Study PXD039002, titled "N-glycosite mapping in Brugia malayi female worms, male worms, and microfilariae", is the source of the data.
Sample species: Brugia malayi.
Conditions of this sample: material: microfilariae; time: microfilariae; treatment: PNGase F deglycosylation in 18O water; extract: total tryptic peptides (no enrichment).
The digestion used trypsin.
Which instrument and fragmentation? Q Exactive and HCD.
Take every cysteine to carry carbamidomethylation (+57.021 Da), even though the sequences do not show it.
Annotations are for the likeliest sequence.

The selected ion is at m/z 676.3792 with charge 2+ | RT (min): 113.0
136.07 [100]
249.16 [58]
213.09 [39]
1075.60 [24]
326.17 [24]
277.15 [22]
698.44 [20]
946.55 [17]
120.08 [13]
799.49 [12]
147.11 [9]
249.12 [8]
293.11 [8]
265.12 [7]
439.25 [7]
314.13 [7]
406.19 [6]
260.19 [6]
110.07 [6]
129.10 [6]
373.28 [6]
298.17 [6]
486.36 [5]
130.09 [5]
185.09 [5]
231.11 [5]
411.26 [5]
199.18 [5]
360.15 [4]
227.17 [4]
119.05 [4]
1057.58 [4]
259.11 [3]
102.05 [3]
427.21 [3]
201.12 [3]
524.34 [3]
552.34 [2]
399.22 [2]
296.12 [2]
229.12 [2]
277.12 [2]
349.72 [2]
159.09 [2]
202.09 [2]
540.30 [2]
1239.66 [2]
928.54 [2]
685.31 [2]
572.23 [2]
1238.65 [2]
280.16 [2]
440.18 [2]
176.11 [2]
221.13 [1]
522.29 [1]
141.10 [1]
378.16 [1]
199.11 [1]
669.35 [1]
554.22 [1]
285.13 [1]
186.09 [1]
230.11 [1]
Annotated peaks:
147.11: y1
260.19: y2
373.28: y3
486.36: y4
698.44: y6
349.72: y6²⁺
799.49: y7
946.55: y8
1075.60: y9
1238.65: y10
277.15: b2
406.19: b3
129.10: y1-H2O
130.09: y1-NH3
928.54: y8-H2O
1057.58: y9-H2O
249.16: a2
185.09: internal-PD-CO
199.11: internal-TP
199.18: internal-IL-CO
201.12: internal-DI-CO
213.09: internal-PD
221.13: internal-FT-CO
227.17: internal-IL
229.12: internal-DI
231.11: internal-FT-H2O
249.12: internal-FT
259.11: internal-EF-H2O
265.12: internal-YE-CO
277.12: internal-EF
293.11: internal-YE
296.12: internal-TPD-H2O
314.13: internal-TPD
326.17: internal-PDI
360.15: internal-EFT-H2O
378.16: internal-EFT
427.21: internal-TPDI
439.25: internal-PDIL
440.18: internal-YEF
552.34: internal-PDILL
102.05: Imm-E
120.08: Imm-F
136.07: Imm-Y
1239.66: y10 M+1
Best hit: LYEFTPDILLK
ID confidence: 99%
Other possibilities: n/a
Precursor error: +0.3 ppm | Explained intensity: 91% | Bonds covered: 9 of 10 | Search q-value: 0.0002 | Protein match: Citrate synthase (bma-cts-1, A0A0H5S3C9) | Location: 434-444 | Organism: Brugia malayi | Order not shown by the fragments: P6-D7